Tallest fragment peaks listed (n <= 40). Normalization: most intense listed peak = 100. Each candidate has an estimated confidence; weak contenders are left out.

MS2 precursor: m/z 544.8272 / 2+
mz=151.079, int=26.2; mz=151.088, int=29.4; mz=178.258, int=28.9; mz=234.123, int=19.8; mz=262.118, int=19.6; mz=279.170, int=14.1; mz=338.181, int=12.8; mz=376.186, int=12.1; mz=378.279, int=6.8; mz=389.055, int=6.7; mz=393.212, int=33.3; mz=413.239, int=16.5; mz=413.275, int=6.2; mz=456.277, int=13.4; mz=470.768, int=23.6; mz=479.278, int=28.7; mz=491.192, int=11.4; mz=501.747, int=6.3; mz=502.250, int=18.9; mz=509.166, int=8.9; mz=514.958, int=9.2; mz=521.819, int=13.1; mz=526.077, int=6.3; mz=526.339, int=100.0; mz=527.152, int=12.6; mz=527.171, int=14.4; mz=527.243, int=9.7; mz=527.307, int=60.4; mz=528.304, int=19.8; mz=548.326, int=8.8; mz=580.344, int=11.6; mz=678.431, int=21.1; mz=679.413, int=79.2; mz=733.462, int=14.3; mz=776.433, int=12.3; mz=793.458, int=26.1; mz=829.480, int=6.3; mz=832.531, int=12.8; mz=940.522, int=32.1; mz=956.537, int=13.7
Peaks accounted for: y2 +FI = 279.170, y3 +N = 393.212, y6 +KLV = 733.462, y7 +V = 832.531, b8^2 = 479.278, y3-NH3 = 376.186, b3-H2O = 338.181, b5-NH3 = 580.344, b6-H2O = 678.431, b6-NH3 = 679.413, b7-NH3 = 793.458, b8-NH3 = 940.522, b8-NH3^2 = 470.768
Ranking: {"QQVKLVNFI": "99%"}
Mods: none
Elemental formula: C51H85N13O13
Monoisotopic mass: 1087.6390 Da
Mass error: +0.8 ppm
Protein: Zinc finger protein 277 (ZNF277, Q9NRM2)
Taxon: Homo sapiens
Measured neutral mass: 1087.640 Da
Order not shown by the fragments: K4-V6

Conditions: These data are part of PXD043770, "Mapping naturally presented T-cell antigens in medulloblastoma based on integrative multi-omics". Source organism: Homo sapiens. Tissue lysed in CHAPS buffer; HLA-I (W6/32) and HLA-II (Tü39/L243) immunoaffinity purification, TFA elution, ultrafiltration; some ZipTip C18 desalted, others direct injection; label-free DDA on Orbitrap Fusion Lumos. Recorded for this sample: material: brain tumor tissue; clinical group: medulloblastoma; extract: HLA class I immunoprecipitation (W6/32). The samples were not digested with a protease. Tandem mass spectra were obtained on Orbitrap Fusion Lumos by means of CID fragmentation.